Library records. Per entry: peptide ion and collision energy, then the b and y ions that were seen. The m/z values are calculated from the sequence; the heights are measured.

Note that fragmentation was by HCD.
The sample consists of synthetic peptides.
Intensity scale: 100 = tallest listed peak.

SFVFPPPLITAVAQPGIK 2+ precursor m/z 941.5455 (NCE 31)
147.113 : 3 "y1"
235.108 : 53 "b2"
260.197 : 1 "y2"
334.176 : 58 "b3"
414.271 : 21 "y4"
481.245 : 4 "b4"
542.330 : 3 "y5"
578.297 : 3 "b5"
604.374 : 7 "y12^2"
613.367 : 7 "y6"
652.900 : 58 "y13^2"
701.427 : 100 "y14^2"
712.435 : 4 "y7"
774.961 : 7 "y15^2"
783.472 : 5 "y8"
884.520 : 12 "y9"
997.604 : 6 "y10"
1110.688 : 2 "y11"
1207.741 : 14 "y12"
1304.794 : 20 "y13"
1401.846 : 32 "y14"
1548.915 : 2 "y15"

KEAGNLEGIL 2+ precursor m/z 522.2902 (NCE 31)
132.102 : 56 "y1"
245.186 : 8 "y2"
329.182 : 5 "b3"
371.690 : 8 "b7^2"
386.203 : 3 "b4"
500.246 : 7 "b5"
613.330 : 22 "b6"
742.373 : 18 "b7"
799.394 : 100 "b8"
912.479 : 35 "b9"

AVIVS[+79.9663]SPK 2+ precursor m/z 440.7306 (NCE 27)
147.113 : 5 "y1"
171.113 : 40 "b2"
244.166 : 16 "y2"
284.197 : 11 "b3"
355.678 : 12 "y6^2"
405.212 : 1 "y7^2"
498.196 : 28 "y4"
597.264 : 54 "y5"
710.348 : 100 "y6"
809.417 : 2 "y7"

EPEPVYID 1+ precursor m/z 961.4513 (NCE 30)
227.103 : 100 "b2"
356.145 : 18 "b3"
410.192 : 28 "y3"
453.198 : 10 "b4"
552.266 : 18 "b5"
606.313 : 78 "y5"
715.330 : 33 "b6"
828.414 : 15 "b7"

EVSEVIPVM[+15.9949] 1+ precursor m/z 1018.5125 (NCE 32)
166.053 : 25 "y1"
229.118 : 5 "b2"
265.122 : 12 "y2"
316.150 : 19 "b3"
362.174 : 100 "y3"
445.193 : 28 "b4"
475.258 : 12 "y4"
544.261 : 16 "b5"
657.345 : 1 "b6"

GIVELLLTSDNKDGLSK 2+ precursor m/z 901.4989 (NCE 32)
147.113 : 8 "y1"
171.113 : 25 "b2"
234.145 : 22 "y2"
270.181 : 37 "b3"
347.229 : 3 "y3"
399.224 : 61 "b4"
404.250 : 23 "y4"
482.241 : 1 "y9^2"
512.308 : 59 "b5"
519.277 : 18 "y5"
532.765 : 4 "y10^2"
589.307 : 6 "y11^2"
625.392 : 37 "b6"
645.849 : 7 "y12^2"
647.372 : 10 "y6"
702.391 : 10 "y13^2"
738.476 : 8 "b7"
761.415 : 27 "y7"
766.912 : 10 "y14^2"
816.446 : 10 "y15^2"
839.524 : 3 "b8"
876.442 : 16 "y8"
963.474 : 50 "y9"
1064.522 : 100 "y10"
1177.606 : 86 "y11"
1290.690 : 50 "y12"
1398.747 : 4 "b13"
1403.774 : 15 "y13"
1455.769 : 3 "b14"
1532.817 : 10 "y14"
1568.853 : 3 "b15"
1631.885 : 2 "y15"

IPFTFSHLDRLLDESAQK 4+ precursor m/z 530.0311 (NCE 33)
147.113 : 46 "y1"
211.144 : 13 "b2"
275.171 : 8 "y2"
433.241 : 17 "y4"
443.243 : 3 "b11^3"
475.588 : 13 "y12^3"
504.599 : 18 "y13^3"
530.293 : 55 "y9^2"
553.621 : 32 "y14^3"
562.283 : 35 "y5"
587.304 : 68 "y15^3"
587.807 : 19 "y10^2"
607.819 : 8 "b10^2"
636.327 : 91 "y16^3"
644.349 : 47 "y11^2"
664.362 : 12 "b11^2"
668.678 : 71 "y17^3"
677.310 : 11 "y6"
712.878 : 32 "y12^2"
756.394 : 66 "y13^2"
790.394 : 5 "y7"
829.928 : 90 "y14^2"
830.420 : 67 "b7"
880.452 : 100 "y15^2"
953.987 : 43 "y16^2"
1059.579 : 5 "y9"

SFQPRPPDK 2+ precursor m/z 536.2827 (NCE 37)
147.113 : 7 "y1"
235.108 : 16 "b2"
355.203 : 1 "y6^2"
359.193 : 2 "y3"
363.166 : 4 "b3"
456.245 : 15 "y4"
612.346 : 6 "y5"
616.320 : 2 "b5"
709.399 : 100 "y6"
713.373 : 1 "b6"
837.458 : 23 "y7"
925.453 : 5 "b8"

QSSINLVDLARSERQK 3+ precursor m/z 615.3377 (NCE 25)
216.098 : 9 "b2"
303.130 : 2 "b3"
437.746 : 1 "y7^2"
494.288 : 13 "y8^2"
551.802 : 23 "y9^2"
601.336 : 61 "y10^2"
657.878 : 39 "y11^2"
714.900 : 100 "y12^2"
771.442 : 12 "y13^2"
814.958 : 41 "y14^2"
858.474 : 16 "y15^2"

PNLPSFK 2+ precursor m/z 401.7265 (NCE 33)
147.113 : 33 "y1"
212.103 : 79 "b2"
239.637 : 2 "y4^2"
294.181 : 29 "y2"
325.187 : 23 "b3"
381.213 : 19 "y3"
478.266 : 100 "y4"
509.272 : 3 "b5"
591.350 : 23 "y5"
705.393 : 30 "y6"

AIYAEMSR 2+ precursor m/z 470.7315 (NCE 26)
175.119 : 2 "y1"
185.128 : 17 "b2"
262.151 : 3 "y2"
348.192 : 5 "b3"
378.671 : 14 "y6^2"
393.191 : 9 "y3"
419.229 : 1 "b4"
522.234 : 26 "y4"
593.271 : 40 "y5"
756.334 : 100 "y6"